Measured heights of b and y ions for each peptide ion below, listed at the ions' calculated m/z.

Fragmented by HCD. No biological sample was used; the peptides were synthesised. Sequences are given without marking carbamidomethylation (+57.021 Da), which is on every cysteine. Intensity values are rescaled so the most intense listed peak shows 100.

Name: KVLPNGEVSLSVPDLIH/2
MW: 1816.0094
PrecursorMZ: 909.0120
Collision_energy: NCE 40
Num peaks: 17
156.077 100 y_1
228.171 3 b_2
269.161 18 y_2
341.255 12 b_3
382.245 4 y_3
594.325 30 y_5
693.393 3 y_6
738.414 4 b_7
780.425 3 y_7
837.483 4 b_8
893.509 2 y_8
924.515 3 b_9
980.541 3 y_9
1037.599 2 b_10
1079.609 2 y_10
1124.631 3 b_11
1223.699 3 b_12

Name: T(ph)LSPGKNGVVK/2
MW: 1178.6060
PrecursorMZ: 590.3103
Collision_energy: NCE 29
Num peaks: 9
147.113 45 y_1
246.181 21 y_2
295.105 17 b_2
399.745 61 y_8++
443.261 58 y_9++
499.803 13 y_10++
701.430 12 y_7
798.483 100 y_8
885.515 30 y_9

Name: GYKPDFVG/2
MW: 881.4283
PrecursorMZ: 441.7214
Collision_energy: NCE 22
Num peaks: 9
175.108 7 y_2
221.092 2 b_2
354.671 4 b_6++
404.205 3 b_7++
534.256 3 y_5
561.267 5 b_5
662.351 8 y_6
708.335 100 b_6
807.404 3 b_7

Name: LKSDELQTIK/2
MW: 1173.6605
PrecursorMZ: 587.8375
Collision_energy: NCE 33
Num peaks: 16
147.113 16 y_1
242.186 26 b_2
260.197 5 y_2
329.218 4 b_3
361.245 12 y_3
444.245 3 b_4
489.303 6 y_4
531.295 46 y_9++
602.387 7 y_5
686.372 2 b_6
731.430 9 y_6
814.430 2 b_7
846.457 12 y_7
915.478 13 b_8
933.489 100 y_8
1061.584 4 y_9

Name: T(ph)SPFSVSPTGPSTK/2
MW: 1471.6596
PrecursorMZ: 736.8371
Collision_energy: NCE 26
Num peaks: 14
147.113 2 y_1
248.160 2 y_2
432.245 6 y_4
489.267 7 y_5
590.314 1 y_6
602.814 100 y_12++
646.330 18 y_13++
687.367 33 y_7
774.399 72 y_8
873.468 22 y_9
960.500 35 y_10
1107.568 49 y_11
1204.621 18 y_12
1291.653 8 y_13

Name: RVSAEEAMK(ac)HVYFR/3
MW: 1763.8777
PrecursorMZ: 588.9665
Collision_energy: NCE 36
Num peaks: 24
175.119 31 y_1
256.177 1 b_2
272.148 1 b_5++
322.187 16 y_2
336.669 2 b_6++
343.209 1 b_3
361.193 33 y_5++
414.246 12 b_4
446.245 15 y_6++
485.251 66 y_3
511.766 5 y_7++
543.289 32 b_5
547.284 7 y_8++
584.319 85 y_4
591.290 12 b_10++
640.824 4 b_11++
672.331 59 b_6
721.378 100 y_5
743.368 42 b_7
874.409 41 b_8
1022.524 12 y_7
1044.514 34 b_9
1093.561 5 y_8
1222.604 1 y_9

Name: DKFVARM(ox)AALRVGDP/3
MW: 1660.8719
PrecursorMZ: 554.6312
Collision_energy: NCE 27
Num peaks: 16
116.071 11 y_1
244.129 20 b_2
359.206 1 b_6++
391.198 9 b_3
468.242 1 b_8++
490.266 3 b_4
503.761 2 b_9++
543.289 4 y_5
551.295 2 y_10++
586.814 17 y_11++
636.348 41 y_12++
656.373 3 y_6
709.882 100 y_13++
716.398 1 b_13++
727.410 2 y_7
773.912 10 b_14++

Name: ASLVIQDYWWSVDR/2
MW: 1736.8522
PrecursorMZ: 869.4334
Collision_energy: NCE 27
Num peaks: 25
159.076 2 b_2
175.119 10 y_1
272.160 55 b_3
290.146 11 y_2
371.229 67 b_4
389.214 7 y_3
476.246 34 y_4
484.313 14 b_5
612.372 4 b_6
627.781 4 y_9++
662.326 33 y_5
684.323 6 y_10++
727.398 4 b_7
733.857 2 y_11++
790.399 2 y_12++
848.405 31 y_6
890.462 3 b_8
1011.468 31 y_7
1076.541 3 b_9
1126.495 57 y_8
1254.554 100 y_9
1262.620 2 b_10
1349.652 2 b_11
1367.638 91 y_10
1466.706 17 y_11